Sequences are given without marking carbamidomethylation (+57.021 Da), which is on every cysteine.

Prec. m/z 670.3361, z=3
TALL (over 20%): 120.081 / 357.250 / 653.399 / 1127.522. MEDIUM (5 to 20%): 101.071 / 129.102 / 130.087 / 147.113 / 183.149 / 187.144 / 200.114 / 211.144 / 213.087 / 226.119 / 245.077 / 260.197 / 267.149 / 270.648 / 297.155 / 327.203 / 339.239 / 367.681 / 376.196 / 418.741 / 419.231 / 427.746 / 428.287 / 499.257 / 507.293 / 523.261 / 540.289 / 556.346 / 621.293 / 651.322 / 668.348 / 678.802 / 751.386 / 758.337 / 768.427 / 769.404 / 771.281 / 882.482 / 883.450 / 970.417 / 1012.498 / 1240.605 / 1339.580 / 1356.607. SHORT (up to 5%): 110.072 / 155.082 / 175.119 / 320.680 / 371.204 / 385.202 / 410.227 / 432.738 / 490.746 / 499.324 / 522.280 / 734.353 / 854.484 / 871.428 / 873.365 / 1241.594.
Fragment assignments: {"147.113": "y1 +K", "260.197": "y2 +L", "357.250": "y3 +P", "428.287": "y4 +A", "499.324": "y5 +A", "556.346": "y6 +G", "653.399": "y7 +P", "327.203": "y7++", "768.427": "y8 +D", "883.450": "y9 +D", "1012.498": "y10 +E", "1127.522": "y11 +D", "1240.605": "y12 +L", "200.114": "b1 +[Carbamyl]-R", "540.289": "b4 +KPD", "270.648": "b4++", "668.348": "b5 +Q", "385.202": "b6++ +T", "882.482": "b7 +L", "499.257": "b8++ +D", "621.293": "b10++ +ED", "1356.607": "b11 +D", "678.802": "b11++", "129.102": "y1-H2O", "130.087": "y1-NH3", "339.239": "y3-H2O", "522.280": "b4-H2O", "523.261": "b4-NH3", "651.322": "b5-NH3", "751.386": "b6-H2O", "376.196": "b6-H2O++", "432.738": "b7-H2O++", "490.746": "b8-NH3++", "1339.580": "b11-NH3", "854.484": "a7", "155.082": "internal PG", "183.149": "internal PL-CO", "211.144": "internal PL", "213.087": "internal PD", "226.119": "internal PGA", "245.077": "internal DE", "297.155": "internal PGAA", "507.293": "internal PGAAPL", "101.071": "imm(Q)"}
Candidate sequences:
1. [Carbamyl]-RKPDQTLDEDDPGAAPLK | 0.90
PTMs: carbamylation on the N-terminus
Calculated monoisotopic mass: 2007.9861 Da
Precursor mass error: +0.2 ppm
Matched intensity: 79%
Backbone bonds with an ion: 15 of 17
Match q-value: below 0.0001
Species: Mus musculus

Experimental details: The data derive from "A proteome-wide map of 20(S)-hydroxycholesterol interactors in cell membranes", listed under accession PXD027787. Sampled organism(s): Mus musculus. Sample conditions: strain: NIH3T3; material: cell lysate; extract: biotinylated 20(S)-hydroxycholesterol probe pulldown. The digest was prepared with trypsin. Frag. method: HCD.